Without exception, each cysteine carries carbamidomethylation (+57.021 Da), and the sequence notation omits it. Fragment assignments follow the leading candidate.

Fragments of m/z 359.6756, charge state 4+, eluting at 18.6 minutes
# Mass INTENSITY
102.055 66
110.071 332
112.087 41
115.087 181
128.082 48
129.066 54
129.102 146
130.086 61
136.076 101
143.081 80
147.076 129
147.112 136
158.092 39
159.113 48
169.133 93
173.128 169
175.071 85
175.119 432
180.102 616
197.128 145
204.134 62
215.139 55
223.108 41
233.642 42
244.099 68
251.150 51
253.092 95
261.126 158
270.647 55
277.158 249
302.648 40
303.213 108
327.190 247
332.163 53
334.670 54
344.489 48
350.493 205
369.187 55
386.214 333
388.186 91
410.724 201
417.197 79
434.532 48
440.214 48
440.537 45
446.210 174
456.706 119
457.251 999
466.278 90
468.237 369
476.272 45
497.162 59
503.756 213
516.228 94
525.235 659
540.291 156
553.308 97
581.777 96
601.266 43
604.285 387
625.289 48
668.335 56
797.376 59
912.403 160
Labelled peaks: 175.12 -> y1+, 303.21 -> y2+, 466.28 -> y3+, 233.64 -> y3++, 553.31 -> y4+, 277.16 -> y4++, 668.34 -> y5+, 334.67 -> y5++, 797.38 -> y6+, 912.40 -> y7+, 456.71 -> y7++, 525.24 -> y8++, 350.49 -> y8+++, 581.78 -> y9++, 388.19 -> y9+++, 625.29 -> y10++, 417.20 -> y10+++, 446.21 -> y11+++, 158.09 -> y1-NH3+, 516.23 -> y8-H2O++, 159.11 -> a2+, 497.16 -> int HDED, 102.06 -> imm E, 110.07 -> imm H, 112.09 -> imm R-NH3, 136.08 -> imm Y
Best match: VSSIHDEDSYKR [very strong, 99%]
Modifications: none
Chemical formula: C60H94N18O23
Monoisotopic mass: 1434.6739 Da
Precursor error: -0.4 ppm
Share of listed intensity explained: 38%
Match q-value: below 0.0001
Residues the ladder does not order: none

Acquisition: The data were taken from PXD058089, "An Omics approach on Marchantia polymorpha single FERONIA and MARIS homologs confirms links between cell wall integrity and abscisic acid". Sample source (organism): Marchantia polymorpha. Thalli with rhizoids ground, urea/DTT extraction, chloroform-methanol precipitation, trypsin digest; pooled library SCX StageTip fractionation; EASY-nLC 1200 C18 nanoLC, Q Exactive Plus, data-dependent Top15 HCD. Sample details: run type: fraction series; material: thallus with rhizoids; pooled conditions: Tak-1, Tak-2, Mpfer-1, Mpmri-1; extract: strong cation exchange fractionation; fraction: SCX fraction 8. The proteins underwent trypsin digestion. How were the spectra acquired? On Q Exactive Plus, using HCD.